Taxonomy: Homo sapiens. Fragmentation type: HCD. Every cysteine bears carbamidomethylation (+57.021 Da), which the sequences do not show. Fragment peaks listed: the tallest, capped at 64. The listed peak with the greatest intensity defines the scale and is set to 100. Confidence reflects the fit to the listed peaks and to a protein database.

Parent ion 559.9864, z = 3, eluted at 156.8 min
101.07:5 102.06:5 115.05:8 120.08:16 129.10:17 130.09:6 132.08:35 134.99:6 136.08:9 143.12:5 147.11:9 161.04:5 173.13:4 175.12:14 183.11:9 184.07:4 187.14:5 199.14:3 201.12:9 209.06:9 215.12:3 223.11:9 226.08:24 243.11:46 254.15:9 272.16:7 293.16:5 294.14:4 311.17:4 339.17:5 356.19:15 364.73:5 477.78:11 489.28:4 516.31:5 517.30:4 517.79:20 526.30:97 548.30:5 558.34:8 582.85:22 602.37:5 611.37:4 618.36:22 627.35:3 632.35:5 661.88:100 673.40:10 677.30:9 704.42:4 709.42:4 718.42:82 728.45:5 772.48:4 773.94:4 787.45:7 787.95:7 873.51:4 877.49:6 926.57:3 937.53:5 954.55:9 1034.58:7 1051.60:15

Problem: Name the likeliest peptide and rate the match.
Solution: NQLSALPPELGNLRR, 99%

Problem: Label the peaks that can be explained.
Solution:
  175.12 y1+
  728.45 y6+
  364.73 y6++
  954.55 y8+
  477.78 y8++
  1051.60 y9+
  526.30 y9++
  582.85 y10++
  618.36 y11++
  661.88 y12++
  718.42 y13++
  243.11 b2+
  356.19 b3+
  627.35 b6+
  937.53 y8-NH3+
  1034.58 y9-NH3+
  517.30 y9-H2O++
  517.79 y9-NH3++
  709.42 y13-H2O++
  773.94 y14-NH3++
  226.08 b2-NH3+
  339.17 b3-NH3+
  215.12 a2+
  173.13 internal LS-CO
  183.11 internal LS-H2O
  201.12 internal LS
  254.15 internal LSA-H2O
  272.16 internal LSA
  101.07 Imm-Q
  102.06 Imm-E

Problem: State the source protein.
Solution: Protein scribble homolog (SCRIB, Q14160), residues 207 to 221.